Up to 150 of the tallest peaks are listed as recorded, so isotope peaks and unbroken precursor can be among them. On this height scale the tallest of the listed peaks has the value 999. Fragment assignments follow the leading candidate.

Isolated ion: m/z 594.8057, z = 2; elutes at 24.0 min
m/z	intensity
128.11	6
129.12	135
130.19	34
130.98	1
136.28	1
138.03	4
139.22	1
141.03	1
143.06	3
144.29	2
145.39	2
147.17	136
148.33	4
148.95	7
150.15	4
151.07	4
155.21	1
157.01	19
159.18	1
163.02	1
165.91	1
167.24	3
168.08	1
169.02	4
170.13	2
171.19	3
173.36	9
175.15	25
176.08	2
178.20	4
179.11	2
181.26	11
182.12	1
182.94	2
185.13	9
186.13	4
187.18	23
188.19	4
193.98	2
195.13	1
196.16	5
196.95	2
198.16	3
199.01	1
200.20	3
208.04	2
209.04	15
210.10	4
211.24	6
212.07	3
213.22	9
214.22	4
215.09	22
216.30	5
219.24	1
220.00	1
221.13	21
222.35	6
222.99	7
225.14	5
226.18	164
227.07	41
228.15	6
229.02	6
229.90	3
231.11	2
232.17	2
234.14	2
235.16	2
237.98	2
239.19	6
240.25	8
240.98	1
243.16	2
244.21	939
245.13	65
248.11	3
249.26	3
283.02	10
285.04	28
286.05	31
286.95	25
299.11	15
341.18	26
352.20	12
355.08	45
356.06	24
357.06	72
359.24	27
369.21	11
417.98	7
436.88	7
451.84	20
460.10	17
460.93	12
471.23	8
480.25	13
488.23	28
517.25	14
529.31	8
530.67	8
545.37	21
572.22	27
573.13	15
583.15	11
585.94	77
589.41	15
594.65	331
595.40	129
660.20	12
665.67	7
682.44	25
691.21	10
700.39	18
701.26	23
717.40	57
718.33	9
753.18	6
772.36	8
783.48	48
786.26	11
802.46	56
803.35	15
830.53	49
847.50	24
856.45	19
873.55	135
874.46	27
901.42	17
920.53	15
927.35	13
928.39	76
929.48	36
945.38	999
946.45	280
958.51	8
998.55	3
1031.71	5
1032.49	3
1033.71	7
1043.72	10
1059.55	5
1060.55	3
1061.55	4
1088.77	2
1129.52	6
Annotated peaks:
147.17,y1 +K
244.21,y2 +P
701.26,y7
488.23,b4
717.40,b7 +TAG
945.38,b9 +LD
226.18,y2-H2O
572.22,b5-NH3
928.39,b9-NH3
802.46,a8
129.12,a1 or y1-H2O
585.94,prec-H2O^2
718.33,b7 iso1
929.48,b9-NH3 iso1
946.45,b9 iso1
Putative IDs:
  RAMETAGLDPK (very high)
Error: -0.0 ppm
Bonds covered: 4 of 10
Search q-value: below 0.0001
From protein: 3-oxoacyl-(Acyl-carrier-protein) synthase 1 KasA (kasA, I7FPP0)
Observed mass: 1187.597 Da

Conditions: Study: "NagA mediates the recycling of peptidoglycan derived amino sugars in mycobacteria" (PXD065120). The origin of the sample is Mycolicibacterium smegmatis. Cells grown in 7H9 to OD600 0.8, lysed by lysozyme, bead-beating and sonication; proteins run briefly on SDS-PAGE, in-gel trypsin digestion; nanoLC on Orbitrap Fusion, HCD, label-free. Recorded for this sample: material: whole cells; medium: Middlebrook 7H9; time: mid-exponential phase (OD600 0.8); genotype: nagA deletion mutant. Peptides were generated by digestion with trypsin. Run on Orbitrap Fusion. Fragment m/z values are accurate only to about 0.5.